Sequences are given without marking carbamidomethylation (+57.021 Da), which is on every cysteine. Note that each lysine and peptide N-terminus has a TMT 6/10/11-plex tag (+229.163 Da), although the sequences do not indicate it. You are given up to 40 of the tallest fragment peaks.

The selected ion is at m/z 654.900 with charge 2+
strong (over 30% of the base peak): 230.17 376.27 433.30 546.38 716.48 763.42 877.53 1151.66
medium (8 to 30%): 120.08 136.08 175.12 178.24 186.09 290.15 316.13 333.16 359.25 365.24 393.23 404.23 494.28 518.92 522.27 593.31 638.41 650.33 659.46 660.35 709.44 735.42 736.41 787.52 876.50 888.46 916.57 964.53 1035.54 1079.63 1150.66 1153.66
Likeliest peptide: YEAGLIGK - 0.99
Modifications: only the fixed ones | Calculated mass: 1307.7855 Da | Intensity explained: 54% | Backbone bonds with an ion: 7 of 7 | Cleavage: one end was not made by the enzyme | Stretches of unproven order: none
Peak annotations: y1 +K = 376.27 | y2 +G = 433.30 | y3 +I = 546.38 | y4 +L = 659.46 | y5 +G = 716.48 | y6 +A = 787.52 | y7 +E = 916.57 | b1 +Y = 393.23 | b2 +E = 522.27 | b3 +A = 593.31 | b4 +G = 650.33 | b5 +L = 763.42 | b6 +I = 876.50 | y1-NH3 = 359.25 | a1 = 365.24 | a2 = 494.28 | a5 = 735.42 | imm(Y) = 136.08 | whole tag = 230.17

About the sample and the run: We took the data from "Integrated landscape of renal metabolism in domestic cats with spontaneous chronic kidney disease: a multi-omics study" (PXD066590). The sample analysed here came from Felis catus. Conditions of this sample: material: kidney cortex. Digested with trypsin. The instrument in this experiment was Orbitrap Fusion Lumos.